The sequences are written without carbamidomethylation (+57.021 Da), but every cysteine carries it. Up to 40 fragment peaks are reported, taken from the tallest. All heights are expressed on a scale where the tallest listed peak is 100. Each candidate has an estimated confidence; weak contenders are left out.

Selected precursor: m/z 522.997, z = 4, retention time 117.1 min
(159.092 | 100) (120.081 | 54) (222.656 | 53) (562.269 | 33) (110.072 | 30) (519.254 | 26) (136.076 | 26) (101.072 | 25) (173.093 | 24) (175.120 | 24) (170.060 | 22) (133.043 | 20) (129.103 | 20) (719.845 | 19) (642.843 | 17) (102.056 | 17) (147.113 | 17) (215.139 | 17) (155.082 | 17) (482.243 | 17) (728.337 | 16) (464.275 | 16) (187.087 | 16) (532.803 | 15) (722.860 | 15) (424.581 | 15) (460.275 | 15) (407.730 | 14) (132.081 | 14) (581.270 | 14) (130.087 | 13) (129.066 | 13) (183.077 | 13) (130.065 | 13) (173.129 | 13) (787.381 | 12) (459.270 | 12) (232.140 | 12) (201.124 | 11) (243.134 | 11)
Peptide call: EAWEECGYHLAPSDLRR (almost certain, 99%)
Mods: only the fixed ones
Elemental formula: C90H133N27O29S
Share of listed intensity explained: 49%
Cleavages seen: 8 of 16
Order not fixed by the main ion series: E1-E4, G7-Y8, A11-D14, L15-R16
Fragment matches: a1 (102.056), immonium H (110.072), immonium C(cam) (133.043), immonium Y (136.076), immonium W (159.092), a2 (173.093), y1 (175.120), b2-H2O (183.077), y3 2+ (222.656), y7 2+ (407.730), y8 2+ (464.275), y12 3+ (482.243), y9 2+ (532.803), y11 2+ (642.843), y12 2+ (722.860), y13 2+ (787.381)

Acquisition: The sample comes from Homo sapiens. Recorded for this sample: material: cell line; strain: TOV112D. The proteins had been digested by trypsin. Fragmentation used: HCD.